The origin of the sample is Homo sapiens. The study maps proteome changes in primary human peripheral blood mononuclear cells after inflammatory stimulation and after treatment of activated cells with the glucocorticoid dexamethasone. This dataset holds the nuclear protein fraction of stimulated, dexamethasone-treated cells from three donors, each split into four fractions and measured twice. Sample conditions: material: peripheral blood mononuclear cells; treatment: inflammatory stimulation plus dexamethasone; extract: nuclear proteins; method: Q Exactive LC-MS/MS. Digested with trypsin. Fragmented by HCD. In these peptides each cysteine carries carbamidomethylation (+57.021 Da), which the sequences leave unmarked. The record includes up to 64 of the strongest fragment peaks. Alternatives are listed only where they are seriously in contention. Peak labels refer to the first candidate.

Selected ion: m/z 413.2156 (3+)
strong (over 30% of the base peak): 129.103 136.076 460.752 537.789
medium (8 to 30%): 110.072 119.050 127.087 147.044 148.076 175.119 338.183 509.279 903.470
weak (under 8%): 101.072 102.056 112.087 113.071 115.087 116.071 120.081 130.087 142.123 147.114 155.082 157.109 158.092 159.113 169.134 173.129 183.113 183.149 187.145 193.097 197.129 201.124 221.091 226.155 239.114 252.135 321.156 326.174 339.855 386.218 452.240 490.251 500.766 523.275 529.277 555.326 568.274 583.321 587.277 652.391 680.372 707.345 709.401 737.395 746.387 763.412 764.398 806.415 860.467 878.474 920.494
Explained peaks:
ion	m/z
imm. E	102.056
imm. R-NH3	112.087
internal GP-CO	127.087
imm. Y	136.076
internal GP	155.082
y1-H2O	157.109
y1-NH3	158.092
internal PV-CO	169.134
y1	175.119
a2	193.097
internal PV	197.129
b2	221.091
internal GPP	252.135
y2-NH3	321.156
y2	338.183
y8^3	339.855
y7-NH3^2	452.240
y7^2	460.752
y8-NH3^2	500.766
y8^2	509.279
y9-NH3^2	529.277
y9^2	537.789
y4	568.274
internal PVRTE	583.321
internal PPVRTE	680.372
y5-NH3	707.345
internal PVRTEY	746.387
y6-NH3	806.415
y7-NH3	903.470
y7	920.494
Assignment: YGPPVRTEYR
Match probability: 0.99
Formula: C56H84N16O16 | Intensity explained: 71% | Bonds covered: 6 of 9 | Organism: Homo sapiens | Stretches of unproven order: P4-R6, T7-E8